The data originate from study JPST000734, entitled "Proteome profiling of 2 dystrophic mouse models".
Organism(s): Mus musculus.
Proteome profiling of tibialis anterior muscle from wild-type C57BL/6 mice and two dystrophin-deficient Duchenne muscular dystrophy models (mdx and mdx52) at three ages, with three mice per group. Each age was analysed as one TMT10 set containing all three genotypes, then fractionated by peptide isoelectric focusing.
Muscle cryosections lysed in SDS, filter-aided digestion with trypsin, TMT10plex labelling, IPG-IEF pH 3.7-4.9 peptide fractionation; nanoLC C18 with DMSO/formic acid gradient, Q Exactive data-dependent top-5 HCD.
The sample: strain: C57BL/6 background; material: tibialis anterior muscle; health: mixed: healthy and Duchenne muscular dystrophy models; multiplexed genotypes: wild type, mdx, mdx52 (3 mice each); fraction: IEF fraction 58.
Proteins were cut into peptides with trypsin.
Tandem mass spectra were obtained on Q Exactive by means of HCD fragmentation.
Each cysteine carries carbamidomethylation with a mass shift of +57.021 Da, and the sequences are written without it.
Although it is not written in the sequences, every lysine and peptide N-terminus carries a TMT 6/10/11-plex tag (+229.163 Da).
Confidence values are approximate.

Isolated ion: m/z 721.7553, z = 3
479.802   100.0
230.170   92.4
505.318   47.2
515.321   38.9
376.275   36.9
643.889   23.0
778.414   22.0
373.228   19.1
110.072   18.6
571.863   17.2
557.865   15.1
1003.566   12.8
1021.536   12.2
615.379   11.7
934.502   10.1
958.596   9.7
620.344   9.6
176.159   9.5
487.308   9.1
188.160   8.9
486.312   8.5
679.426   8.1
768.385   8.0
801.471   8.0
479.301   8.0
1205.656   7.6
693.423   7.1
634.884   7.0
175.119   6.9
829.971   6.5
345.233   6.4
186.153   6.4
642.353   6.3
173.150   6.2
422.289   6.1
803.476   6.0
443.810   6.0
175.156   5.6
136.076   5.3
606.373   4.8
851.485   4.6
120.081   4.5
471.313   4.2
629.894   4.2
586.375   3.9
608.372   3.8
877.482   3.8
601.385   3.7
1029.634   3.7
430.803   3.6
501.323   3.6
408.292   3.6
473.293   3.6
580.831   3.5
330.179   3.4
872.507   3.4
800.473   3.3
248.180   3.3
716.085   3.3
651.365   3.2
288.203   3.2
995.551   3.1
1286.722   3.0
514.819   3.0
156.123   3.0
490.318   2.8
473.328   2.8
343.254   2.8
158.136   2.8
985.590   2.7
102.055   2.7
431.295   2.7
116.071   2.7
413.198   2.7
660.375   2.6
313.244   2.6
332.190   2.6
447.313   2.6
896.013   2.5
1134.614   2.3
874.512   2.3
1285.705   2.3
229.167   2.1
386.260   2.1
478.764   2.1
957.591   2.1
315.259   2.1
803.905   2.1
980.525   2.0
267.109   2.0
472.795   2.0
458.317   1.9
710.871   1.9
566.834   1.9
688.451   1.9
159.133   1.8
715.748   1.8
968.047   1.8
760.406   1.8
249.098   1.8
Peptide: E[Methyl]IKDAISGVGTDEK
Estimated probability: 90%
Competing matches: none in contention
Precursor error: +1.7 ppm
Intensity explained: 66%
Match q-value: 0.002
Observed mass: 2162.244 Da
Order not shown by the fragments: G10-T11
Annotated peaks: immonium E at 102.055; tag ion at 230.170; a1 at 345.233; b1 at 373.228; y1 at 376.275; b3²⁺ at 422.289; a2 at 458.317; int. KD at 473.293; b4²⁺ at 479.802; b2 at 486.312; y2-H2O at 487.308; y2 at 505.318; b5²⁺ at 515.321; b6²⁺ at 571.863; int. IKD at 586.375; b7-H2O²⁺ at 606.373; b7²⁺ at 615.379; y3 at 620.344; b8-H2O²⁺ at 634.884; b8²⁺ at 643.889; b9²⁺ at 693.423; precursor-H2O³⁺ at 715.748; precursor-NH3³⁺ at 716.085; y5-H2O at 760.406; y5 at 778.414; b12²⁺ at 829.971; y6 at 877.482; y13²⁺ at 896.013; y7 at 934.502; b4 at 958.596; y8 at 1021.536; b5 at 1029.634; y9 at 1134.614; y10 at 1205.656